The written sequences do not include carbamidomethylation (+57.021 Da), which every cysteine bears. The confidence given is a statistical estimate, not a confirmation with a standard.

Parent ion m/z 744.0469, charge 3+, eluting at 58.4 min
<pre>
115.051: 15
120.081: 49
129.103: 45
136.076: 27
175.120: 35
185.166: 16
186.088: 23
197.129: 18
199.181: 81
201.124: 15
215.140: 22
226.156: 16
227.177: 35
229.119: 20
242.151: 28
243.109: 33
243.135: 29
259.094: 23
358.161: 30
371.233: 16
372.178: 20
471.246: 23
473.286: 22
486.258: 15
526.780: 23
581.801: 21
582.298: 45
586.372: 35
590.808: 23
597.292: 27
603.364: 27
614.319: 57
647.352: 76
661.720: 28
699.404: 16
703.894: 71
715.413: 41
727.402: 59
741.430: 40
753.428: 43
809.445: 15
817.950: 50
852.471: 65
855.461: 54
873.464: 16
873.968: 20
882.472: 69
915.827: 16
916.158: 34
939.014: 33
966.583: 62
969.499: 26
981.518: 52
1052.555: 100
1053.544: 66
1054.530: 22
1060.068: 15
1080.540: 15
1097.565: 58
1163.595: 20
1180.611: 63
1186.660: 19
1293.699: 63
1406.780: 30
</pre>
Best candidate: (pyro)-QGGQLEEVILQAEHELNLAR (prob. 0.90)
PTMs: cyclisation to pyroglutamate on the N-terminus
Error: -9.0 ppm
Intensity explained: 64%
Backbone bonds with an ion: 15 of 19
Protein's organism: Homo sapiens
Matched peaks: 175.12 is y1; 473.29 is y4; 586.37 is y5; 715.41 is y6; 852.47 is y7; 981.52 is y8; 1052.56 is y9; 526.78 is y9++; 1180.61 is y10; 590.81 is y10++; 1293.70 is y11; 647.35 is y11++; 1406.78 is y12; 703.89 is y12++; 753.43 is y13++; 817.95 is y14++; 882.47 is y15++; 939.01 is y16++; 1060.07 is y19++; 1163.60 is y10-NH3; 581.80 is y10-H2O++; 582.30 is y10-NH3++; 809.45 is y14-NH3++; 873.46 is y15-H2O++; 115.05 is internal-GG; 186.09 is internal-GQ; 199.18 is internal-IL-CO; 201.12 is internal-EV-CO; 215.14 is internal-LE-CO; 227.18 is internal-IL; 229.12 is internal-EV; 242.15 is internal-QL; 243.11 is internal-GGQ; 243.14 is internal-LE; 259.09 is internal-EE; 358.16 is internal-EEV; 372.18 is internal-LEE; 471.25 is internal-LEEV; 873.97 is y15-H2O++ isotope

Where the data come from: The sample originates from Homo sapiens. Fragmentation by HCD.